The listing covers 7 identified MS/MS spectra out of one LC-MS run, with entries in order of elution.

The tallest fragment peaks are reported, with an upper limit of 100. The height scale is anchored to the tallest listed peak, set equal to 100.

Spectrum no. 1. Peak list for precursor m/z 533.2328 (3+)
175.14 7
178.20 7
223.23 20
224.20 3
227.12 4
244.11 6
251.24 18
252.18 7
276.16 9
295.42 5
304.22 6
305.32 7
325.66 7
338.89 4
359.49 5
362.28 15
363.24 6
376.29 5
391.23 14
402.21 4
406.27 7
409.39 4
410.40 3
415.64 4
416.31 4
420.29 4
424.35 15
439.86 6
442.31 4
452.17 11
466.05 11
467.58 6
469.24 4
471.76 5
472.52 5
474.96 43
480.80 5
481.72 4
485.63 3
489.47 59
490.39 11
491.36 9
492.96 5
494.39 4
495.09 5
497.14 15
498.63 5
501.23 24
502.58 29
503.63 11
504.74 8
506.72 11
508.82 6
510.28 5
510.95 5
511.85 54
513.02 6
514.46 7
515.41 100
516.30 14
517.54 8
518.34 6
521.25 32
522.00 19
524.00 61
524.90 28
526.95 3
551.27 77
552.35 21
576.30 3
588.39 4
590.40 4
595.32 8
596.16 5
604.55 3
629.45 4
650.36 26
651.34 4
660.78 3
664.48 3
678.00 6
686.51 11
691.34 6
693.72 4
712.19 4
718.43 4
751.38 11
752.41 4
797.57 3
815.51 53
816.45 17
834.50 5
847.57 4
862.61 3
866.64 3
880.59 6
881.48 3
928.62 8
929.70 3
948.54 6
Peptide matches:
* SRWC[Carbamidomethyl]QETVC[Carbamidomethyl]SER (prob. 99%)
Molecular formula: C63H100N22O23S2; Error: -0.5 ppm; From protein: Uncharacterized protein (Tb11.02.5780, Q384M7)
Assigned peaks: 175.14 -> y1 | 244.11 -> b2 | 276.16 -> y4(2+) | 304.22 -> y2 | 391.23 -> y3 | 424.35 -> b6(2+) | 474.96 -> b7(2+) | 515.41 -> b8-18(2+) | 524.00 -> b8(2+) | 551.27 -> y4 | 552.35 -> y4 M+1 | 590.40 -> b4 | 650.36 -> y5 | 651.34 -> y5 M+1 | 718.43 -> b5 | 751.38 -> y6 | 752.41 -> y6 M+1 | 948.54 -> b7

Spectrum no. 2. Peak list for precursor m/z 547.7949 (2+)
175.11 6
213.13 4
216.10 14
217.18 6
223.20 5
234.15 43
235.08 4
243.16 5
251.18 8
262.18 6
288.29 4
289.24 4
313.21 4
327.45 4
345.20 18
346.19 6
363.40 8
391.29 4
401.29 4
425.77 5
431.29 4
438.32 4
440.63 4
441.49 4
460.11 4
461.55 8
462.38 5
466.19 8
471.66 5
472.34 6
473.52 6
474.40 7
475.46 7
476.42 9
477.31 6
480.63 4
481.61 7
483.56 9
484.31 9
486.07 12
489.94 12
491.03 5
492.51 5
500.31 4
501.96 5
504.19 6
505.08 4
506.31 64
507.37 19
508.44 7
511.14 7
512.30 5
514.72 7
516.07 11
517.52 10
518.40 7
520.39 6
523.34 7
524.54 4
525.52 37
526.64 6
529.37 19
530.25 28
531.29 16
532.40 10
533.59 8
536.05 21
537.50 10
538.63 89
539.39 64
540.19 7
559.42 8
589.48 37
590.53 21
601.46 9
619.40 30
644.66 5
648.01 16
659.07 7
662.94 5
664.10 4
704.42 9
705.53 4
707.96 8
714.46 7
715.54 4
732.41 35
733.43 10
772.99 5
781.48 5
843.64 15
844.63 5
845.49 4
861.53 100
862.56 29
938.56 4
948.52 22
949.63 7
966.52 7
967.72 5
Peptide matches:
* RSFDLIESK (prob. 99%)
Molecular formula: C48H79N13O16; Error: -1.4 ppm; From protein: DNA repair protein, putative (Tb11.01.0530, Q384L8)
Assigned peaks: 216.10 -> y2-18 or a2 | 234.15 -> y2 | 345.20 -> y3-18 | 363.40 -> a3 or y3 | 391.29 -> b3 | 476.42 -> y4 | 506.31 -> b4 | 507.37 -> b4 M+1 | 538.63 -> parent-18(2+) | 589.48 -> y5 | 601.46 -> b5-18 | 619.40 -> b5 | 704.42 -> y6 | 705.53 -> y6 M+1 | 714.46 -> b6-18 | 732.41 -> b6 | 733.43 -> b6 M+1 | 861.53 -> b7 | 862.56 -> b7 M+1 | 938.56 -> y8 | 948.52 -> b8 | 949.63 -> b8 M+1

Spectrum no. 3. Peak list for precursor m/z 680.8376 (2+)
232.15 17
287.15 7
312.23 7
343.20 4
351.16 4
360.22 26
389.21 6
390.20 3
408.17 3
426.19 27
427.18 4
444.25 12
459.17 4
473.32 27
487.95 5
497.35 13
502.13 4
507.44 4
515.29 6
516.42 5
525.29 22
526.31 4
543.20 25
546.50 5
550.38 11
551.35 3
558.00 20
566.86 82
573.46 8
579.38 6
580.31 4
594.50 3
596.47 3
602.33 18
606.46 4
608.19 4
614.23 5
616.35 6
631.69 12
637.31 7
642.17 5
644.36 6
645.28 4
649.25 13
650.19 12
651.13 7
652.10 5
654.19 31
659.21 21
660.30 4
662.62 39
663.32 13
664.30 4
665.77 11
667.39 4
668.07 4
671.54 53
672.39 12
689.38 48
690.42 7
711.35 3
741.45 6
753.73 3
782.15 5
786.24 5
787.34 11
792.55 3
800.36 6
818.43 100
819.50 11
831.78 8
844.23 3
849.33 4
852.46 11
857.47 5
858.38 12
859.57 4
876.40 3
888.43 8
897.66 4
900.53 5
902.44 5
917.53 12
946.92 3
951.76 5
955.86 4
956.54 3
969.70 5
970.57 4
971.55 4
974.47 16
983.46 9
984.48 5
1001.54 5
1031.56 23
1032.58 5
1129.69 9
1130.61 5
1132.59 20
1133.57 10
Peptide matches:
* EVTGGVESELQGR (prob. 99%)
Molecular formula: C55H93N17O23; Error: -1.7 ppm; From protein: Uncharacterized protein (Tb09.160.2250, Q38FG8)
Assigned peaks: 232.15 -> y2 | 312.23 -> b3-18 | 343.20 -> y3-17 | 360.22 -> y3 | 426.19 -> b5-18 | 427.18 -> b5-18 M+1 | 444.25 -> b5 | 473.32 -> y4 | 515.29 -> a6 | 525.29 -> b6-18 | 526.31 -> b6-18 M+1 | 543.20 -> b6 | 558.00 -> y11-18(2+) | 566.86 -> y11(2+) | 602.33 -> y5 | 644.36 -> a7 | 671.54 -> parent-18(2+) | 689.38 -> y6 | 690.42 -> y6 M+1 | 741.45 -> b8-18 | 818.43 -> y7 | 819.50 -> y7 M+1 | 888.43 -> b9 | 917.53 -> y8 | 956.54 -> y9-18 | 974.47 -> y9 | 983.46 -> b10-18 | 984.48 -> b10-18 M+1 | 1001.54 -> b10 | 1031.56 -> y10 | 1032.58 -> y10 M+1 | 1129.69 -> b11 | 1130.61 -> b11 M+1 | 1132.59 -> y11 | 1133.57 -> y11 M+1

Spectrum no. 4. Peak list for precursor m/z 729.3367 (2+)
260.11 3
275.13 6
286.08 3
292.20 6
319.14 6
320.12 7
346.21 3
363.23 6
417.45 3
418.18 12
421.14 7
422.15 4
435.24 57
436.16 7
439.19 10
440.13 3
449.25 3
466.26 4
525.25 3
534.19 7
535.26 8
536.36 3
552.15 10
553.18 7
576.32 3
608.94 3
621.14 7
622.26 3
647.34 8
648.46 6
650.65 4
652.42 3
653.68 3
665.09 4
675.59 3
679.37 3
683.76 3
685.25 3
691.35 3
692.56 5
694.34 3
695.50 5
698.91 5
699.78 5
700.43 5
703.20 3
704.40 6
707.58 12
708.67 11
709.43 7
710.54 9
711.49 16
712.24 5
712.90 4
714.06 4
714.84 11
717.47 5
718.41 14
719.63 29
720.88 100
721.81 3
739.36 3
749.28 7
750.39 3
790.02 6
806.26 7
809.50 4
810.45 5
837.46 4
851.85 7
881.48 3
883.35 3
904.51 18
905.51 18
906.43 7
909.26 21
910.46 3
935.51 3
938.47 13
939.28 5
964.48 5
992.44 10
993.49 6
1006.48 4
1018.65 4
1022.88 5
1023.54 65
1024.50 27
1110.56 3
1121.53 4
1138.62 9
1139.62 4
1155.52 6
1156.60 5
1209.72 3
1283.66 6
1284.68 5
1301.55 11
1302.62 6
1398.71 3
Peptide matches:
* RYDWQGWYQR (prob. 99%)
Molecular formula: C68H88N20O17; Error: -3.3 ppm; From protein: Uncharacterized protein (Tb11.47.0024, Q387C7)
Assigned peaks: 292.20 -> a2 | 320.12 -> b2 | 418.18 -> b3-17 | 435.24 -> b3 | 436.16 -> b3 M+1 | 449.25 -> y3-17 | 466.26 -> y3 | 652.42 -> y4 | 749.28 -> b5 | 750.39 -> b5 M+1 | 837.46 -> y6 | 964.48 -> a7 | 992.44 -> b7 | 993.49 -> b7 M+1 | 1006.48 -> y7-17 | 1023.54 -> y7 | 1024.50 -> y7 M+1 | 1121.53 -> y8-17 | 1138.62 -> y8 | 1139.62 -> y8 M+1 | 1155.52 -> b8 | 1156.60 -> b8 M+1 | 1301.55 -> y9 | 1302.62 -> y9 M+1

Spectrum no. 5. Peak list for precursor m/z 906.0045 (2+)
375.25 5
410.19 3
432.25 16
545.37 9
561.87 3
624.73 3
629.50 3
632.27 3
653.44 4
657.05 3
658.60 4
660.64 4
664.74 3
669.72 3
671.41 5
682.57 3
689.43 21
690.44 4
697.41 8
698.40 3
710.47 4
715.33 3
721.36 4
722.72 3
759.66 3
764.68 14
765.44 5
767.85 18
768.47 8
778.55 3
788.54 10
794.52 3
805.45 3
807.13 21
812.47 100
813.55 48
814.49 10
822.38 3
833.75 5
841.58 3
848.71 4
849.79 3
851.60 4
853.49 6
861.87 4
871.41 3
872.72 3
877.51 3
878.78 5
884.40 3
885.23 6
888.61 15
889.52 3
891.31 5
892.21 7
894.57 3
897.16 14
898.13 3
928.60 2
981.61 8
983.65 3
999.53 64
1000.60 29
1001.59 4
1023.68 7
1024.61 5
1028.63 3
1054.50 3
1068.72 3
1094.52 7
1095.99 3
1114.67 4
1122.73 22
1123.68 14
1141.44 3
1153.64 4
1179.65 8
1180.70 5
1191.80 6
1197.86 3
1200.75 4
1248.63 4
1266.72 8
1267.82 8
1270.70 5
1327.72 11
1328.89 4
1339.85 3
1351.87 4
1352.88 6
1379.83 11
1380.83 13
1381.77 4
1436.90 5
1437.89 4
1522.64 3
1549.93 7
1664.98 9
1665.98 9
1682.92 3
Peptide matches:
* ALVSIGRDPNVGSIGLDK (prob. 99%)
Molecular formula: C78H135N23O26; Error: -0.2 ppm; From protein: Dihydrolipoamide dehydrogenase, putative (Tb03.26J7.650, Q580K3)
Assigned peaks: 375.25 -> y3 | 432.25 -> y4 | 545.37 -> y5 | 671.41 -> y7-18 | 689.43 -> y7 | 690.44 -> y7 M+1 | 697.41 -> b7 | 698.40 -> b7 M+1 | 764.68 -> y15(2+) | 788.54 -> y8 | 794.52 -> b8-18 | 812.47 -> b8 | 813.55 -> b8 M+1 | 897.16 -> parent-18(2+) | 981.61 -> y10-18 | 999.53 -> y10 | 1000.60 -> y10 M+1 | 1023.68 -> b10 | 1024.61 -> b10 M+1 | 1114.67 -> y11 | 1122.73 -> b11 | 1123.68 -> b11 M+1 | 1179.65 -> b12 | 1180.70 -> b12 M+1 | 1248.63 -> b13-18 | 1266.72 -> b13 | 1270.70 -> y12 | 1327.72 -> y13 | 1328.89 -> y13 M+1 | 1379.83 -> b14 | 1436.90 -> b15 | 1437.89 -> b15 M+1 | 1549.93 -> b16 | 1664.98 -> b17 | 1665.98 -> b17 M+1

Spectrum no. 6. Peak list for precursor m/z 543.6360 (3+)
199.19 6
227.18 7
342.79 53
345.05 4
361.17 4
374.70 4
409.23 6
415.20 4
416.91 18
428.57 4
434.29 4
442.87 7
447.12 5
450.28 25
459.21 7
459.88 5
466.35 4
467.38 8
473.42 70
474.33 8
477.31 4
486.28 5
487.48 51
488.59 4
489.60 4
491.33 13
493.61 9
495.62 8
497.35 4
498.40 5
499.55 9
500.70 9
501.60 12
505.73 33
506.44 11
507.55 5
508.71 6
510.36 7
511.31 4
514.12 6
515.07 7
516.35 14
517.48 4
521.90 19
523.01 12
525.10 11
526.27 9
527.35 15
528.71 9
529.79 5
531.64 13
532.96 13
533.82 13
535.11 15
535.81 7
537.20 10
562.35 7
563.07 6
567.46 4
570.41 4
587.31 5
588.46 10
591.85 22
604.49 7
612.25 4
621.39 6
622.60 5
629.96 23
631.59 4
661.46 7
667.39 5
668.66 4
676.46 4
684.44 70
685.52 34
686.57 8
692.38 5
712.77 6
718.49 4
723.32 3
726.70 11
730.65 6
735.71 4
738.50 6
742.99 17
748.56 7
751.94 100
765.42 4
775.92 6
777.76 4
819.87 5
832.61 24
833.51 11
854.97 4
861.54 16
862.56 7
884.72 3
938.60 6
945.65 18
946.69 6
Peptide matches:
* RVC[Carbamidomethyl]FVLGIPPSEVR (prob. 90%)
Molecular formula: C73H121N21O19S; Error: -0.4 ppm; From protein: Uncharacterized protein (Tb06.26G9.580, Q587C2)
Assigned peaks: 342.79 -> y6(2+) | 416.91 -> b7(2+) | 473.42 -> b8(2+) | 521.90 -> b9(2+) | 525.10 -> y10-18(2+) | 533.82 -> y10(2+) | 587.31 -> y5 | 684.44 -> y6 | 685.52 -> y6 M+1 | 832.61 -> b7 | 833.51 -> b7 M+1 | 945.65 -> b8 | 946.69 -> b8 M+1

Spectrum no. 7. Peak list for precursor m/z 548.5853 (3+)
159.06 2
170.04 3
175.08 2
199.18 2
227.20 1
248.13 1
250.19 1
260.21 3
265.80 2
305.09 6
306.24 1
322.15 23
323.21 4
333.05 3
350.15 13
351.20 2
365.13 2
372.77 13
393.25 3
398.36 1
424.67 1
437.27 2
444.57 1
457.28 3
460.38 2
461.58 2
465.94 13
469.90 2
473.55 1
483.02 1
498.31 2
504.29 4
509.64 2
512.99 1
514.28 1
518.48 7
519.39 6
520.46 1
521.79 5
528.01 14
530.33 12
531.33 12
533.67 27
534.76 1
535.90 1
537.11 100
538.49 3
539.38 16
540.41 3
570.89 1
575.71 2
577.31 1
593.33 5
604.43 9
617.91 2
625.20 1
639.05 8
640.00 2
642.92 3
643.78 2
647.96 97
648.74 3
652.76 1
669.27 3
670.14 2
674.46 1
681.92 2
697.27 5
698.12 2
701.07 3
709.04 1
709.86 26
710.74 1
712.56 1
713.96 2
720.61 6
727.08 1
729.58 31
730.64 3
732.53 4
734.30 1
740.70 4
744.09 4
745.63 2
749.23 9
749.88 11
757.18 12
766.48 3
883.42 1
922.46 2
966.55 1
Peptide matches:
* WYSNYWTLHSMR (prob. 99%)
Molecular formula: C77H102N20O19S; Error: -0.6 ppm; From protein: Uncharacterized protein (Tb11.01.3500, Q383B7)
Assigned peaks: 322.15 -> a2 or y5(2+) | 350.15 -> b2 | 351.20 -> b2 M+1 | 372.77 -> y6(2+) | 393.25 -> y3 | 465.94 -> y7(2+) | 530.33 -> y4 | 604.43 -> y9(2+) | 647.96 -> y10(2+) | 697.27 -> b5-17 | 698.12 -> b5-17 M+1 | 729.58 -> y11(2+)

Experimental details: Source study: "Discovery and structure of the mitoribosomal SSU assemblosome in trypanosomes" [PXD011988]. The sample derives from Trypanosoma brucei brucei TREU927. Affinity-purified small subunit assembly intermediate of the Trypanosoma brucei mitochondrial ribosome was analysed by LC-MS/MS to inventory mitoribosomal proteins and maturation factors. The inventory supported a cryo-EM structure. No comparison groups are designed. Reduction (TCEP), alkylation (iodoacetamide), Lys-C and trypsin digestion, Sep-Pak tC18 cleanup; LC-MS/MS on LTQ Orbitrap Elite, 120,000 resolution MS1, ion trap fragmentation. Sample details: strain: TREU927; material: affinity-purified mitoribosomal small subunit assembly intermediate. Protease: trypsin. Spectrometer: LTQ Orbitrap Elite. Fragment tolerance: 0.5 m/z.